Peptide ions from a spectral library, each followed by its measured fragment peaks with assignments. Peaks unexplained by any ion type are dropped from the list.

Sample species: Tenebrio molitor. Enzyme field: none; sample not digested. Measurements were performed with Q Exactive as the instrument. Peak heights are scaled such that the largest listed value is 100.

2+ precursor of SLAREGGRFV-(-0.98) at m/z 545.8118
peak 86.0970 I=5 immonium L/I
peak 117.1027 I=1 y1
peak 120.0810 I=6 immonium F
peak 173.1286 I=8 a2
peak 201.1235 I=5 b2
peak 244.0927 I=1 int. EGG
peak 428.2628 I=1 b4
peak 534.3149 I=3 y5
peak 663.3575 I=4 y6
peak 802.4323 I=2 y7-NH3
peak 810.4222 I=5 b8-NH3
peak 827.4491 I=2 b8
peak 873.4699 I=6 y8-NH3
peak 957.4916 I=6 b9-NH3
peak 1090.6121 I=100 precursor
P(correct): 0.99

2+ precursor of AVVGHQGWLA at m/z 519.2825
peak 72.0815 I=33 immonium V
peak 86.0969 I=100 immonium L/I
peak 90.0556 I=10 y1
peak 110.0715 I=4 immonium H
peak 143.1182 I=56 a2
peak 159.0919 I=8 immonium W
peak 171.1130 I=32 b2
peak 203.1393 I=23 y2
peak 270.1812 I=2 b3
peak 294.1564 I=3 int. VGH
peak 323.1464 I=3 int. GHQ
peak 372.1668 I=2 int. QGW
peak 422.2155 I=5 int. VGHQ
peak 464.2623 I=3 b5
peak 592.3211 I=5 b6
peak 649.3423 I=11 b7
peak 768.3801 I=5 y7
peak 807.4277 I=25 a8
peak 835.4222 I=42 b8
peak 867.4482 I=14 y8
peak 920.5056 I=4 a9
peak 948.5066 I=4 b9
P(correct): 0.99

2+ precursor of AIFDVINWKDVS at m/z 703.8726
peak 106.0504 I=10 y1
peak 120.0813 I=74 immonium F
peak 157.1335 I=100 a2
peak 159.0918 I=4 immonium W
peak 185.1286 I=52 b2
peak 187.1079 I=6 y2-H2O
peak 205.1184 I=5 y2
peak 215.1028 I=11 int. DV
peak 228.1342 I=3 int. IN
peak 263.1031 I=15 int. FD
peak 301.1296 I=7 int. NW
peak 315.1823 I=6 int. WK
peak 332.1977 I=4 b3
peak 362.1721 I=11 int. FDV
peak 447.2246 I=17 b4
peak 448.2429 I=19 y4
peak 518.2968 I=4 a5
peak 544.2529 I=4 int. NWKD
peak 546.2921 I=14 b5
peak 634.3187 I=6 y5
peak 748.3645 I=24 y6
peak 756.4028 I=13 b7-NH3
peak 861.4512 I=23 y7
peak 1075.5366 I=10 y9
peak 1202.6166 I=39 b10
peak 1222.6078 I=16 y10
P(correct): 0.99

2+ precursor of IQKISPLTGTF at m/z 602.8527
peak 84.0816 I=7 immonium K-NH3
peak 86.0970 I=100 immonium L/I
peak 120.0812 I=31 immonium F
peak 131.0817 I=7 int. TG-CO
peak 159.0764 I=15 int. TG
peak 166.0864 I=40 y1
peak 183.1492 I=4 int. PL-CO
peak 211.1443 I=5 int. PL
peak 225.1233 I=10 b2-NH3
peak 242.1502 I=38 b2
peak 249.1236 I=9 y2-H2O
peak 260.1245 I=8 int. TGT
peak 267.1339 I=22 y2
peak 306.1450 I=11 y3-H2O
peak 312.1918 I=5 int. PLT
peak 324.1553 I=4 y3
peak 370.2433 I=6 b3
peak 407.1930 I=13 y4-H2O
peak 425.2036 I=6 y4
peak 483.3300 I=11 b4
peak 570.3608 I=16 b5
peak 617.3300 I=11 y6-H2O
peak 635.3402 I=26 y6
peak 704.3610 I=5 y7-H2O
peak 722.3723 I=6 y7
peak 780.5022 I=14 b7
peak 881.5484 I=10 b8
peak 938.5676 I=12 b9
peak 945.5413 I=10 y9-H2O
peak 963.5514 I=28 y9
peak 1039.6143 I=8 b10
peak 1091.6117 I=5 y10
P(correct): 0.99